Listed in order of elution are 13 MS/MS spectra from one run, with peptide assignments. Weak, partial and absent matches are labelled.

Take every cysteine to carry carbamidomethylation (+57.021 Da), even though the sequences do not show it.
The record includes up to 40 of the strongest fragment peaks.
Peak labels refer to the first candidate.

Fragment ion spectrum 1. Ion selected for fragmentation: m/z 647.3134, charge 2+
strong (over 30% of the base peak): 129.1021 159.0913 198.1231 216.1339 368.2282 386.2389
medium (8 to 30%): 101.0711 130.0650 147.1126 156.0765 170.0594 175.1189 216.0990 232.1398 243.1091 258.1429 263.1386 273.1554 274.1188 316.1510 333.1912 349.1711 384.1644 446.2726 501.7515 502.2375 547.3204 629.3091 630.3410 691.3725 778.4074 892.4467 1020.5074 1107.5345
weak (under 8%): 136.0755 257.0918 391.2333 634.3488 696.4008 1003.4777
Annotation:
175.1189 → y1 +R
232.1398 → y2 +G
446.2726 → y4 +TI
547.3204 → y5 +T
634.3488 → y6 +S
691.3725 → y7 +G
778.4074 → y8 +S
892.4467 → y9 +N
1020.5074 → y10 +Q
1107.5345 → y11 +S
274.1188 → b2 +WS
1003.4777 → y10-NH3
501.7515 → y10-H2O(2+)
502.2375 → y10-NH3(2+)
384.1644 → b3-H2O
101.0711 → immonium Q
159.0913 → immonium W
ID: WSQNSGSTTIGR
Certainty: confident
Runners-up: none in contention
PTMs: none; Calculated monoisotopic mass: 1292.6109 Da; Error: +1.0 ppm; Explained intensity: 38%; Bonds covered: 10 of 11; Neutral mass: 1292.612 Da

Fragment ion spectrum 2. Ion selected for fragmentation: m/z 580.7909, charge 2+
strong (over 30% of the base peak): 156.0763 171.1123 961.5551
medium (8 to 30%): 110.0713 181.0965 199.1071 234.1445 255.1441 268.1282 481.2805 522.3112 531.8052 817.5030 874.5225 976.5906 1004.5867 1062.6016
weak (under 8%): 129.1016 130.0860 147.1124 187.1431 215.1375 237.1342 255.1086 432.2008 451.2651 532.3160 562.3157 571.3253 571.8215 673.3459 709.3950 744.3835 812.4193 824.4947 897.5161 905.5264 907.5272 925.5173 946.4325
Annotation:
432.2008 → y3 +PCR
673.3459 → y6 +GAL
744.3835 → y7 +A
946.4325 → y9 +SD
215.1375 → b2 +IT
187.1431 → a2
ID: ITSDAGALPCR
Certainty: likely
Runners-up: none in contention
Neutral mass: 1159.567 Da

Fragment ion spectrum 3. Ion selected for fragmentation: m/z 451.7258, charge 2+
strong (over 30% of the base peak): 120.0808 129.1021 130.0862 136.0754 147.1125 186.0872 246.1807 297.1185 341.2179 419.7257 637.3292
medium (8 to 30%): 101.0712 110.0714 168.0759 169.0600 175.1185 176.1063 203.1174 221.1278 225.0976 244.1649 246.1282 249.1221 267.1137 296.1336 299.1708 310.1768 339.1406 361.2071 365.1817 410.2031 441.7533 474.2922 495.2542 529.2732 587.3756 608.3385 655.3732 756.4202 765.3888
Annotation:
147.1125 → y1 +K
310.1768 → y2 +Y
495.2542 → y4 +NA
608.3385 → y5 +I
129.1021 → y1-H2O
130.0862 → y1-NH3
529.2732 → b5-CH4SO
267.1137 → a2
419.7257 → parent-CH4SO(2+)
299.1708 → int(INA)
120.0808 → immonium F
136.0754 → immonium Y
ID: M(ox)FINAYK
Certainty: likely
Runners-up: M(ox)FLNAYK [unlikely]
These differ only by I and L, which have the same mass.
Neutral mass: 901.437 Da

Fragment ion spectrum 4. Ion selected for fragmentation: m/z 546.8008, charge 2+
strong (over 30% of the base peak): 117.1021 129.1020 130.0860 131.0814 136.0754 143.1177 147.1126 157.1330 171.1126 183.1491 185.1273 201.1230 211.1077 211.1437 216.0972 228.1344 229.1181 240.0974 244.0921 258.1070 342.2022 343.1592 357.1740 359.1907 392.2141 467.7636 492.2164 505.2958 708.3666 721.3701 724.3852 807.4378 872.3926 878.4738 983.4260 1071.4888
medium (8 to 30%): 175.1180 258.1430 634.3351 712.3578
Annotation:
147.1126 → y1 +K
724.3852 → y6
467.7636 → y8(2+) +PL
129.1020 → y1-H2O
130.0860 → y1-NH3
131.0814 → a2
228.1344 → a3
136.0754 → immonium Y
ID: SAPLYVDVTK
Certainty: likely
Runners-up: none in contention
Neutral mass: 1091.587 Da

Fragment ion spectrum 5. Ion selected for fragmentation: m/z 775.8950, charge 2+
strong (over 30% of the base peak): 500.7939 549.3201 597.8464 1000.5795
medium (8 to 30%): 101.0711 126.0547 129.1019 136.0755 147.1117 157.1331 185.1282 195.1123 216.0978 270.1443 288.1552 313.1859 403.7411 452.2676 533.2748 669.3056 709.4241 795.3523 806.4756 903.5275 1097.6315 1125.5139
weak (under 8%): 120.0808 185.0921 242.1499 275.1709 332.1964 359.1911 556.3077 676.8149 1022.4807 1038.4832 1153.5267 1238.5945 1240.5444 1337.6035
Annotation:
147.1117 → y1 +K
275.1709 → y3 +GA
1038.4832 → y10
1125.5139 → y11 +S
1238.5945 → y12 +L
185.1282 → b2 +AL
313.1859 → b3 +Q
129.1019 → y1-H2O
157.1331 → a2
101.0711 → immonium Q
120.0808 → immonium F
ID: ALQLSSFQNESAGAK
Certainty: probable
Runners-up: none in contention
PTMs: none; Calculated monoisotopic mass: 1549.7736 Da; Error: +1.2 ppm; Explained intensity: 17%; Bonds covered: 6 of 14; Neutral mass: 1549.775 Da

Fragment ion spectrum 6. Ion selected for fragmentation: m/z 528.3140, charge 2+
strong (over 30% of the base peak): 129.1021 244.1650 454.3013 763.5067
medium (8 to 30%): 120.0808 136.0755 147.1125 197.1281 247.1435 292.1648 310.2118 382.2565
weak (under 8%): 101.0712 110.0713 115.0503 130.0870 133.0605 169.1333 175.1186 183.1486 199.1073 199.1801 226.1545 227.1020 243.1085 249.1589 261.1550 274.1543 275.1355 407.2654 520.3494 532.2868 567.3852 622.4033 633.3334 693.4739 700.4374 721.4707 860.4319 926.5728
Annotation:
147.1125 → y1 +K
261.1550 → y2 +N
700.4374 → y6
407.2654 → y7(2+) +L
115.0503 → b2 +GG
243.1085 → b3 +Q
129.1021 → y1-H2O
130.0870 → y1-NH3
101.0712 → immonium Q
ID: GGQLLNVLNK
Certainty: likely
Runners-up: none in contention
Neutral mass: 1054.613 Da

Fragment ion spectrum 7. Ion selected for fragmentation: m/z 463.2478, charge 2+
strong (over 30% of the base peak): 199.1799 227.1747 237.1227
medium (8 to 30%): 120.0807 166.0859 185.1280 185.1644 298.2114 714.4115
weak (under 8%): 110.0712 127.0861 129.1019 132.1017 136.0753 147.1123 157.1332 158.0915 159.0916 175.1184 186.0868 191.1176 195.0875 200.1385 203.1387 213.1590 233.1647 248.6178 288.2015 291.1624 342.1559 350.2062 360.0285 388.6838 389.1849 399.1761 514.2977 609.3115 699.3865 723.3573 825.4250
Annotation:
132.1017 → y1 +L
203.1387 → y2 +A
195.0875 → b2 +GH
342.1559 → b3 +F
399.1761 → b4 +G
248.6178 → b5(2+) +P
609.3115 → b6 +I
723.3573 → b7 +N
185.1280 → y2-H2O
389.1849 → b8-NH3(2+)
110.0712 → immonium H
120.0807 → immonium F
ID: GHFGPINAL
Certainty: probable
Runners-up: none in contention
PTMs: none; Calculated monoisotopic mass: 924.4818 Da; Error: -0.8 ppm; Explained intensity: 13%; Bonds covered: 7 of 8; Neutral mass: 924.481 Da

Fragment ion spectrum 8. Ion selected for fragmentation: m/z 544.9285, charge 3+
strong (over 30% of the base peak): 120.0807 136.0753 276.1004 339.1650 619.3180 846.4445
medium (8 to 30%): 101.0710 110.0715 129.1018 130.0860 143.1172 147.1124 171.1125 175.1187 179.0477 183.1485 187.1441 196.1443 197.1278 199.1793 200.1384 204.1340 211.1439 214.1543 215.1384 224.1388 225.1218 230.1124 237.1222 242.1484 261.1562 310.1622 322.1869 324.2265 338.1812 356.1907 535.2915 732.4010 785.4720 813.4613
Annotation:
147.1124 → y1 +K
215.1384 → b2 +IT
129.1018 → y1-H2O
130.0860 → y1-NH3
197.1278 → b2-H2O
187.1441 → a2
110.0715 → immonium H
120.0807 → immonium F
136.0753 → immonium Y
ID: ITYDSTLHFYNMK
Certainty: possible
Runners-up: NLRVCGDCHNFIK [unlikely]
Another sequence also explains some of the peaks.
Neutral mass: 1631.764 Da

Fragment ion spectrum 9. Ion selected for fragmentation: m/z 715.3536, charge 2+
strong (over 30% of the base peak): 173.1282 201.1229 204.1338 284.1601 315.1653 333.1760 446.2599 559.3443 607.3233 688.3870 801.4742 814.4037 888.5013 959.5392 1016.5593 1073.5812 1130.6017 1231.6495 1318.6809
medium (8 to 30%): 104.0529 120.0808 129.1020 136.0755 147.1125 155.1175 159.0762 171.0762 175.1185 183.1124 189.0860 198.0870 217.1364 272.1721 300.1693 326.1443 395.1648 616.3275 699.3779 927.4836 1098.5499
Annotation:
175.1185 → y1 +R
272.1721 → y2 +P
699.3779 → y6
814.4037 → y7 +D
927.4836 → y8 +L
1098.5499 → y10 +GN
201.1229 → b2 +SL
183.1124 → b2-H2O
173.1282 → a2
104.0529 → immonium M
ID: SLMGNLDEANLPR
Certainty: probable
Runners-up: none in contention
PTMs: none; Calculated monoisotopic mass: 1428.7031 Da; Error: -7.3 ppm; Explained intensity: 25%; Bonds covered: 7 of 12; Neutral mass: 1428.693 Da

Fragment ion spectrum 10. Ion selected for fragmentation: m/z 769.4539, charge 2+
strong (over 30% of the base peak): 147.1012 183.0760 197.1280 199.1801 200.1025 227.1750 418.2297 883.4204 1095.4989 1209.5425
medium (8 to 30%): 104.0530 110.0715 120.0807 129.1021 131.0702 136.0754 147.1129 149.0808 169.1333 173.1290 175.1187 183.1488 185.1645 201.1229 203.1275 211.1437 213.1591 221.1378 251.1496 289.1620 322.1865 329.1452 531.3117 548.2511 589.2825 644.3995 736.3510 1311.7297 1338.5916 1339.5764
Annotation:
147.1129 → y1 +K
418.2297 → y4 +N(deam)GV
531.3117 → y5 +I
644.3995 → y6 +L
1311.7297 → y14
227.1750 → b2 +II
129.1021 → y1-H2O
199.1801 → a2
ID: IITGGNGPALLIN(deam)GVK
Certainty: likely
Runners-up: none in contention
Neutral mass: 1536.893 Da

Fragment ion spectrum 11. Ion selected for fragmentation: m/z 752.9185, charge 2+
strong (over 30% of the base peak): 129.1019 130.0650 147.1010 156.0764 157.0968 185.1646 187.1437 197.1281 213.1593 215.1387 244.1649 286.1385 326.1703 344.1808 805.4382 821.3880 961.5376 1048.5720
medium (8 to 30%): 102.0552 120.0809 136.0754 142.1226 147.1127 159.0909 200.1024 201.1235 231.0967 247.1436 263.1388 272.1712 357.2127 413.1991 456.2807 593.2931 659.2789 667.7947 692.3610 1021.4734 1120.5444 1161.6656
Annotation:
147.1127 → y1 +K
244.1649 → y2 +P
593.2931 → y5 +SFD
692.3610 → y6 +V
805.4382 → y7 +I
961.5376 → y9 +GV
1048.5720 → y10 +S
215.1387 → b2 +IT
344.1808 → b3 +E
129.1019 → y1-H2O
197.1281 → b2-H2O
326.1703 → b3-H2O
187.1437 → a2
157.0968 → int(GV)
185.1646 → int(VI-CO)
201.1235 → int(IS)
213.1593 → int(VI)
231.0967 → int(TE)
357.2127 → int(ISGV)
102.0552 → immonium E
120.0809 → immonium F
ID: ITEISGVIVSFDPK
Certainty: confident
Runners-up: none in contention
PTMs: none; Calculated monoisotopic mass: 1503.8185 Da; Error: +2.6 ppm; Explained intensity: 67%; Bonds covered: 9 of 13; Protein: Glutamine synthetase cytosolic isozyme 1-3 (GLN1-3, Q9LVI8); Neutral mass: 1503.822 Da

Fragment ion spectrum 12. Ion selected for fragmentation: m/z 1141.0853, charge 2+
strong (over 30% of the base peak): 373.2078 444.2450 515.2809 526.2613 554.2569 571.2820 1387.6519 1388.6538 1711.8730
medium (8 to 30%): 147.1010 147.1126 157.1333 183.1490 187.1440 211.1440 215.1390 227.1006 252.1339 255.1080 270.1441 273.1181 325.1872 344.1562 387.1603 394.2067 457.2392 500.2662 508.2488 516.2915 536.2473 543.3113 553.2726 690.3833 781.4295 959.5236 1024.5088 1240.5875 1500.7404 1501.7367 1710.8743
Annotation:
147.1126 → y1 +K
373.2078 → y3 +PE
444.2450 → y4 +A
543.3113 → y5 +V
690.3833 → y6 +F
1024.5088 → y9 +GNY
1240.5875 → y11 +SE
1387.6519 → y12 +F
1500.7404 → y13 +I
1710.8743 → y15 +PI
457.2392 → b6
571.2820 → b7 +N
781.4295 → b9 +PI
553.2726 → b7-H2O
554.2569 → b7-NH3
157.1333 → a2
183.1490 → int(PI-CO)
211.1440 → int(PI)
227.1006 → int(PE)
255.1080 → int(SAN-H2O)
273.1181 → int(SAN)
325.1872 → int(NPI)
1388.6538 → y12 isotope
1501.7367 → y13 isotope
ID: AIGGSANPIIFSEGNYFVAPEK
Certainty: confident
Runners-up: none in contention
PTMs: none; Calculated monoisotopic mass: 2280.1426 Da; Error: +5.9 ppm; Explained intensity: 66%; Bonds covered: 11 of 21; Neutral mass: 2280.156 Da

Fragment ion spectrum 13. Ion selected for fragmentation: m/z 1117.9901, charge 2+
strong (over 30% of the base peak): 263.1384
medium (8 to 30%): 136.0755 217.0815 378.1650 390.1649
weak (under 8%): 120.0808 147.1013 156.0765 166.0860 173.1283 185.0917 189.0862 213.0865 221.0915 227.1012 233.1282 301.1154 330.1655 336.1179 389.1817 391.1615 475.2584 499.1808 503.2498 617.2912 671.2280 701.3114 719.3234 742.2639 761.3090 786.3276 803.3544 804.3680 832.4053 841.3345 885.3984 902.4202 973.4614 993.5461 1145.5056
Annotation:
166.0860 → y1 +F
263.1384 → y2 +P
378.1650 → y3 +D
761.3090 → y6 +YGY
217.0815 → b2 +SE
330.1655 → b3 +I
719.3234 → b6 +PEY
832.4053 → b7 +L
701.3114 → b6-H2O
189.0862 → a2
185.0917 → int(DP-CO)
213.0865 → int(DP)
221.0915 → int(YG)
227.1012 → int(PE)
301.1154 → int(NGE)
336.1179 → int(GDY)
390.1649 → int(PEY)
499.1808 → int(DYGY)
503.2498 → int(IPEY)
617.2912 → int(PEYLN)
120.0808 → immonium F
136.0755 → immonium Y
ID: SEIPEYLNGEVAGDYGYDPF
Certainty: probable
Runners-up: none in contention
PTMs: none; Calculated monoisotopic mass: 2233.9692 Da; Error: -1.6 ppm; Explained intensity: 82%; Bonds covered: 8 of 19; Neutral mass: 2233.966 Da

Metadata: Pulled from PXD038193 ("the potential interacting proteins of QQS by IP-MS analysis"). Biological source: Arabidopsis thaliana. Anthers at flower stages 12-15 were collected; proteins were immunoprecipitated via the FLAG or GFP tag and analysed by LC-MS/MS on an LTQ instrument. Conditions of this sample: material: anthers; time: flower stage 12-15; genotype: QQS overexpression (35S:QQS-GFP); extract: anti-GFP immunoprecipitation. Digested with trypsin. Fragmentation: HCD; instrument: LTQ.